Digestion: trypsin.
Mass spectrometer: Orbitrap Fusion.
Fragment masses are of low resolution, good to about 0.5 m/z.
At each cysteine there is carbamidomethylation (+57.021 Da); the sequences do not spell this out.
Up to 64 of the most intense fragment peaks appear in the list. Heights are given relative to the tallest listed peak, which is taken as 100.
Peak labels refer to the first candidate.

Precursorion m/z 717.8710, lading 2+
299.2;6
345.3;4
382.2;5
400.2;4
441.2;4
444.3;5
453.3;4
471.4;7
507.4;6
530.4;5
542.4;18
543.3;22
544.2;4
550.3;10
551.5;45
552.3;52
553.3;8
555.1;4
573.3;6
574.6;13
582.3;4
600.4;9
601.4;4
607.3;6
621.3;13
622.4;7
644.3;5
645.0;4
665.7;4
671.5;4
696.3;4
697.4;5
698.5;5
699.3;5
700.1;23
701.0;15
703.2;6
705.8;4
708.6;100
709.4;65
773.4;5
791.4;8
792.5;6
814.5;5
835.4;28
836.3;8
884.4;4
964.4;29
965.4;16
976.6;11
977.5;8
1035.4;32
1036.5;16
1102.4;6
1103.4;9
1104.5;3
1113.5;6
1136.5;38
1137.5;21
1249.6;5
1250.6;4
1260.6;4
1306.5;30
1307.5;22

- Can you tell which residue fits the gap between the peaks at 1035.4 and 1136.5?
  That is a gap of 101.1, so it matches threonine (T) (residue mass 101.0).

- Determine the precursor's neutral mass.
  It comes to 1433.727 Da, via (m/z − 1.00728) × 2.

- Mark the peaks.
  - 507.4: y(4)
- 621.3: y(5) +N
- 835.4: y(7) +DV
- 964.4: y(8) +E
- 1035.4: y(9) +A
- 1136.5: y(10) +T
- 1249.6: y(11) +I
- 1306.5: y(12) +G
- 299.2: b(3) +KGI
- 400.2: b(4) +T
- 600.4: b(6) +AE
- 814.5: b(8) +DV
- 1113.5: b(11) +NNA
- 1260.6: b(12) +F
- 703.2: y(6)-NH3
- 382.2: b(4)-H2O
- 453.3: b(5)-H2O
- 582.3: b(6)-H2O
- 697.4: b(7)-H2O
- 708.6: p-H2O 2+
- 601.4: b(6) M+1
- 622.4: y(5) M+1
- 836.3: y(7) M+1
- 965.4: y(8) M+1
- 1036.5: y(9) M+1
- 1137.5: y(10) M+1
- 1250.6: y(11) M+1
- 1307.5: y(12) M+1

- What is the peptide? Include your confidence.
  KGITAEDVNNAFR
Probability: 99%

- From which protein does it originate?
  Glyceraldehyde-3-phosphate dehydrogenase (KP509_32G068400, A0A8T2QUK8), residues 321 to 333.

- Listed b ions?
  b3, b4, b6, b8, b11 and b12.